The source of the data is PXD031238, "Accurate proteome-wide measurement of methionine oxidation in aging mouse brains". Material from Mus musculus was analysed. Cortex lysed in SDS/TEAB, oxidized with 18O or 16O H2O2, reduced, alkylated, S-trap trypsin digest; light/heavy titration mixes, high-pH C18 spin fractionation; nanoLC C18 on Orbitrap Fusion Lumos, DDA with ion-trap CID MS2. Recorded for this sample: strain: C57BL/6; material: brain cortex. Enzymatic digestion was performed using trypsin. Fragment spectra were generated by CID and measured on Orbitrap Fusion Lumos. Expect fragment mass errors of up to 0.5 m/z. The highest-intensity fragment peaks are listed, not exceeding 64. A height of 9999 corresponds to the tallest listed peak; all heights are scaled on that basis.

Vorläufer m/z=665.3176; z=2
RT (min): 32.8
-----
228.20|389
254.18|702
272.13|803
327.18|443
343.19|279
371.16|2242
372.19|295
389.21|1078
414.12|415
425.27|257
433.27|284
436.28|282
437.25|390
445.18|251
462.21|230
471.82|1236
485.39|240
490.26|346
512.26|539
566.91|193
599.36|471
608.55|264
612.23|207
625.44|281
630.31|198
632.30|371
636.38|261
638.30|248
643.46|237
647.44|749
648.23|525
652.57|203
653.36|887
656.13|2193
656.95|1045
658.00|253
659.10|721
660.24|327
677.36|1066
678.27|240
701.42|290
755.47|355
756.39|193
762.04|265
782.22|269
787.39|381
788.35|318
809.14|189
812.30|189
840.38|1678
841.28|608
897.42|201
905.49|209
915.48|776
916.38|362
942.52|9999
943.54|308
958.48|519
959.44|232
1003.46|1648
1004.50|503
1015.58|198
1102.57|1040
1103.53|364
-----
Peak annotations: 942.52 b10; 371.16 y4-NH3; 656.13 parent-H2O 2+; 471.82 b10 2+; 653.36 y7-H2O; 958.48 y10; 943.54 b10 M+1; 445.18 y5; 959.44 y10 M+1
ID: GEKGETGEPGSPGK
Reliability: low, 50%
Could also be: ANEVQQFSYSR via the M+1 peak, very low, 10%; other, low, 40%
Different peptides fit this precursor.